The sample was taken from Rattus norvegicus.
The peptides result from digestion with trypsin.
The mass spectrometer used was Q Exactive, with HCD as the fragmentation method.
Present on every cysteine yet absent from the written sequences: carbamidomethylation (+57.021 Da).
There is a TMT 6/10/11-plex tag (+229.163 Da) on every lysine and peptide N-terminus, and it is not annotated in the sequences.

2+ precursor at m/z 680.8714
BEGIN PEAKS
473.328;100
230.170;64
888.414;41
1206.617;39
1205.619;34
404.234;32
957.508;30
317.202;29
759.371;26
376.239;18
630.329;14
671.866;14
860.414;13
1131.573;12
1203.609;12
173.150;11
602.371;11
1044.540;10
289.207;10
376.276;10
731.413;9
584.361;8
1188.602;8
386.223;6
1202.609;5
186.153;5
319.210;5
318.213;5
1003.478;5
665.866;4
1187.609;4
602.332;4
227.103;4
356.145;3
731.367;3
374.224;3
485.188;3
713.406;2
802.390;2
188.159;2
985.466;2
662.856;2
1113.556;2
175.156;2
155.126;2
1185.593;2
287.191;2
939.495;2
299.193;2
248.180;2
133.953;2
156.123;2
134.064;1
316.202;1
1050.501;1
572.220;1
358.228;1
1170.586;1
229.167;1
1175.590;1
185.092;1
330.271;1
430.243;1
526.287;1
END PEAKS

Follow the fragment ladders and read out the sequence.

The precursor appears at m/z 680.8714 with charge 2+; its neutral mass is 1359.728 Da.

y-ion series, C-terminus onward, starting at 19.018 (water plus a proton):
y1 376.276: +357.258 = K(+229.16)
y2 473.328: +97.052 = P
y3 602.371: +129.043 = E
y4 731.413: +129.042 = E
y6 957.508: +226.095 = perhaps E + P (order unknown)
y7 1044.540: +87.032 = S
Remaining mass between the last y ion and MH+: 316.20 = S with the terminal +229.16

b series (read from the N-terminus; start 1.007, a proton):
b1 317.202: +316.195 = S with the terminal +229.16
b2 404.234: +87.032 = S
b4 630.329: +226.095 = perhaps E + P (order unknown)
b5 759.371: +129.042 = E
b6 888.414: +129.043 = E
b7 985.466: +97.052 = P
End of the b ladder to MH+ - H2O: 357.26 = K(+229.16)

Result: SS(226.095 Da)EEPK, incomplete where a mass is shown.

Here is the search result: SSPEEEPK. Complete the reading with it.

226.095: PE, 226.095 by calculation
Peptide mass: 1359.729 Da (calculated).

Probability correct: 99%
Labelled peaks: y1 = 376.276, y2 = 473.328, y3 = 602.371, y4 = 731.413, y6 = 957.508, y7 = 1044.540, b1 = 317.202, b2 = 404.234, b4 = 630.329, b5 = 759.371, b6 = 888.414, b7 = 985.466, y3-H2O = 584.361, y4-H2O = 713.406, y6-H2O = 939.495, b2-H2O = 386.223, a1 = 289.207, a2 = 376.239, a4 = 602.332, a6 = 860.414, p-H2O(2+) = 671.866, internal-SP = 185.092, internal-PE = 227.103, internal-PEE = 356.145, internal-PEEE = 485.188, whole tag = 230.170